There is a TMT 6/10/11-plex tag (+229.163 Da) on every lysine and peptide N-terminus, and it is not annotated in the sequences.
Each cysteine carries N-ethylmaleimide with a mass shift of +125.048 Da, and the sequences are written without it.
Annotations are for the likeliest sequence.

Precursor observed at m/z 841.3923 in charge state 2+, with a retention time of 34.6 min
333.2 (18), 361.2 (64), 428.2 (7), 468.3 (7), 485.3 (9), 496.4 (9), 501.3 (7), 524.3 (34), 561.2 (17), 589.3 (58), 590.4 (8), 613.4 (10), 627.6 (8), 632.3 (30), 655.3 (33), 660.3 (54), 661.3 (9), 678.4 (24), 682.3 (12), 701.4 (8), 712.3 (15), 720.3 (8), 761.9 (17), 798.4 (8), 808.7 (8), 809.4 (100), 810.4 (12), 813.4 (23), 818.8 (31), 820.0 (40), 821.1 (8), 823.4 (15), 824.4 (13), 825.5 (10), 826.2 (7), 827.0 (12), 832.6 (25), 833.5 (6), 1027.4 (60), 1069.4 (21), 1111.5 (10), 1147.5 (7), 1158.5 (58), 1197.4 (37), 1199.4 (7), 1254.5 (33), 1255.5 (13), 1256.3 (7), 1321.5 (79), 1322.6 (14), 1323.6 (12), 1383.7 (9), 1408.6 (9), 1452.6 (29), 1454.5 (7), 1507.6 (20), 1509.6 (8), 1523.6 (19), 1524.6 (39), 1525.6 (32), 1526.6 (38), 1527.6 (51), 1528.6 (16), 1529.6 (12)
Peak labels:
333.2  a_1
361.2  b_1
428.2  y_4
468.3  y_5-NH3
485.3  y_5
524.3  b_2
613.4  y_6
655.3  b_3
712.3  b_4
813.4  a_5
823.4  b_5-H2O
832.6  precursor-H2O^2
1027.4  y_9
1069.4  b_6
1158.5  y_10
1197.4  b_7
1254.5  b_8
1255.5  b_8 M+1
1321.5  y_11
1322.6  y_11 M+1
1408.6  b_10
1507.6  b_11
ID: MYMGECQGPGVR
Certainty: 99%
Modified residues: only the fixed ones; Elemental formula: C68[13C]4H113N18[15N]O21S3; Calculated monoisotopic mass: 1680.7625 Da; Precursor mass error: +4.5 ppm; Intensity explained: 42%; Backbone bonds with an ion: 9 of 11; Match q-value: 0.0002

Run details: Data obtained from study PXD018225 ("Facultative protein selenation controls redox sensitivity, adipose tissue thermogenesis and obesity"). The specimen is from Mus musculus. Protease: trypsin. MS instrument: LTQ Orbitrap Velos | fragmentation: CID. Fragments were measured at unit resolution, so match them within 0.5 m/z.